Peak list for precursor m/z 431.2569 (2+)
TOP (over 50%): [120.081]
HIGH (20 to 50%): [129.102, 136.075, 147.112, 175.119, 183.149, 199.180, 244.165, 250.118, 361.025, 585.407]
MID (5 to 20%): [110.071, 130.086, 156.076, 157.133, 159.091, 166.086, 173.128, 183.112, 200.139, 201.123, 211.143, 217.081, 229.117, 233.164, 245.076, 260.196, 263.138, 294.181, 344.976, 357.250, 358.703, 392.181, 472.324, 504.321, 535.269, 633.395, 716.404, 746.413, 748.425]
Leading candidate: LDLYLPK (prob. 0.99)
Modified residues: none
Theoretical neutral mass: 860.5008 Da
Precursor error: -1.7 ppm
Matched intensity: 33%
Backbone bonds with an ion: 5 of 6
Precursor neutral mass: 860.499 Da
Assigned peaks:
y2 244.165
imm Y 136.075
y1-H2O 129.102
y1 147.112
a2 201.123
y5 633.395
b2 229.117
y1-NH3 130.086
y6 748.425
DLY internal 392.181
y3 357.250

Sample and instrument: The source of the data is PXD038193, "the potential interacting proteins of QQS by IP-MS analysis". The sample analysed here came from Arabidopsis thaliana. Sample conditions: material: anthers; time: flower stage 12-15; genotype: QQS overexpression (35S:QQS-Flag); extract: anti-FLAG immunoprecipitation. The proteins were cleaved with trypsin. Measured on LTQ (HCD).